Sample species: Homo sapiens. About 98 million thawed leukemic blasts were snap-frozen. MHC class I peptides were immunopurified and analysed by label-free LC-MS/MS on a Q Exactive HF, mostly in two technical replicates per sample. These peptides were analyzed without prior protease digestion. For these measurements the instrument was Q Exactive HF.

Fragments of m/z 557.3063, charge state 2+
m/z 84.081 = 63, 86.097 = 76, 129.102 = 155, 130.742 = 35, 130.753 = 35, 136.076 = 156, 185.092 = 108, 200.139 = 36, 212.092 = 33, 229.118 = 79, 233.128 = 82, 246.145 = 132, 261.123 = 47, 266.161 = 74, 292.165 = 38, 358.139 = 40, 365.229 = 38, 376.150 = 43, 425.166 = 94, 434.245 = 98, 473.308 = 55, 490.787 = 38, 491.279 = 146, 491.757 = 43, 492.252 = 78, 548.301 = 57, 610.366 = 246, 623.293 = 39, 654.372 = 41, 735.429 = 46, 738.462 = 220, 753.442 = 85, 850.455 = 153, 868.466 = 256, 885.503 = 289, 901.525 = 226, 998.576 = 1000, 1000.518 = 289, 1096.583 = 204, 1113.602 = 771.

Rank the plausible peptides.
DPYKHKVNI
Conf.: almost certain

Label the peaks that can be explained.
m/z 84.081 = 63 imm K-NH3, 86.097 = 76 imm L/I, 129.102 = 155 unassigned, 130.742 = 35 unassigned, 130.753 = 35 unassigned, 136.076 = 156 imm Y, 185.092 = 108 a2, 200.139 = 36 unassigned, 212.092 = 33 unassigned, 229.118 = 79 y2-NH3, 233.128 = 82 int. PY-CO, 246.145 = 132 y2, 261.123 = 47 int. PY, 266.161 = 74 int. KH, 292.165 = 38 int. YK, 358.139 = 40 b3-H2O, 365.229 = 38 int. HKV, 376.150 = 43 b3, 425.166 = 94 unassigned, 434.245 = 98 unassigned, 473.308 = 55 y4, 490.787 = 38 unassigned, 491.279 = 146 y8-NH3++, 491.757 = 43 b8++, 492.252 = 78 unassigned, 548.301 = 57 prec-H2O++, 610.366 = 246 y5, 623.293 = 39 b5-H2O, 654.372 = 41 int. PYKHK, 735.429 = 46 unassigned, 738.462 = 220 y6, 753.442 = 85 int. PYKHKV, 850.455 = 153 b7-H2O, 868.466 = 256 b7, 885.503 = 289 unassigned, 901.525 = 226 y7, 998.576 = 1000 y8, 1000.518 = 289 unassigned, 1096.583 = 204 unassigned, 1113.602 = 771 prec.

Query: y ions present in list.
y2, y4, y5, y6, y7 and y8.

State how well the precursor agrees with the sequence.
m/z calculated: 557.3062. Resulting error: +0.2 ppm.